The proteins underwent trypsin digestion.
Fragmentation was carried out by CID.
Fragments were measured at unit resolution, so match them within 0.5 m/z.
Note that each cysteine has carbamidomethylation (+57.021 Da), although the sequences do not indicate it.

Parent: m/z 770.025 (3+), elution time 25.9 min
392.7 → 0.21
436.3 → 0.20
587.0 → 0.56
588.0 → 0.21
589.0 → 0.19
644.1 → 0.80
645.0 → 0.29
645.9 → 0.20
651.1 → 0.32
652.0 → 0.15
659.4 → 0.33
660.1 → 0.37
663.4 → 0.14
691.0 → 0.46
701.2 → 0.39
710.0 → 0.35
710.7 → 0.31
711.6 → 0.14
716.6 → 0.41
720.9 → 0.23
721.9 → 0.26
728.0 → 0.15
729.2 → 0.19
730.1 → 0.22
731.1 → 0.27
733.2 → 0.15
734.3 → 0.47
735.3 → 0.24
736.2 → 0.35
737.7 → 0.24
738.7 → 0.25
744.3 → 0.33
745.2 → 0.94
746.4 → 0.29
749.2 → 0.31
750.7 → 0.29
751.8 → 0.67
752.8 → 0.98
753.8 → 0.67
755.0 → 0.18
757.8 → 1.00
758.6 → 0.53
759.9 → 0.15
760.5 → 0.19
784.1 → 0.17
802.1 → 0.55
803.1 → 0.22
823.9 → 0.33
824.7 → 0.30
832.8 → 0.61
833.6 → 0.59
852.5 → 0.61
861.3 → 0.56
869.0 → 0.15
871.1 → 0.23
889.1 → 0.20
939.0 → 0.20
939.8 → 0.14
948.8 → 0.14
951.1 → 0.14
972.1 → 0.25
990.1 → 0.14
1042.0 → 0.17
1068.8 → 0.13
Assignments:
y5 587.0
y6 +G 644.1
y7 +T 745.2
y8 +G 802.1
y9 +S 889.1
y10 +T 990.1
y17^2 869.0
b14^2 660.1
b15^2 +T 710.0
b18^2 +SGT 832.8
b19^2 +G 861.3
y8-H2O 784.1
b9-H2O or y7-NH3 728.0
y5+i 588.0
y6+i 645.0
y8+i 803.1
Plausible peptides:
- AAAEAGTSSSKDELTSGTGPEGER (confidence 0.90)
Formula: C91H150N28O42
Calculated monoisotopic mass: 2307.0462 Da
Cleavages seen: 7 of 23
Order not fixed by the main ion series: A1-T7, S8-L14, P20-R24